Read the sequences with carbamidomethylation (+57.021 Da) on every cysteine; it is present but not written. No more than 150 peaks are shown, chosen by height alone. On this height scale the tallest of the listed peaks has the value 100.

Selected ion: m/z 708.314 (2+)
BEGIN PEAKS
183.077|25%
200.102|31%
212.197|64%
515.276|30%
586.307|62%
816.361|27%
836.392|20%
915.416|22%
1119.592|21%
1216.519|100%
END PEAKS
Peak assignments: 1216.519 y11, 586.307 y5, 200.102 b2, 816.361 y7, 183.077 b2-NH3
Peptide: AQGEDVDDAPWGR
Match probability: 90%
Modifications: none | Formula: C59H86N18O23 | Intensity explained: 61% | Bond coverage: 3 of 12 | Neutral mass: 1414.613 Da | Order taken from the database: A1-Q2, G3-V6, A9-R13

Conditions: The sample comes from Microbacterium sp. Recorded for this sample: strain: Viu2A. Proteins were proteolysed with trypsin. The instrument used was Q Exactive HF.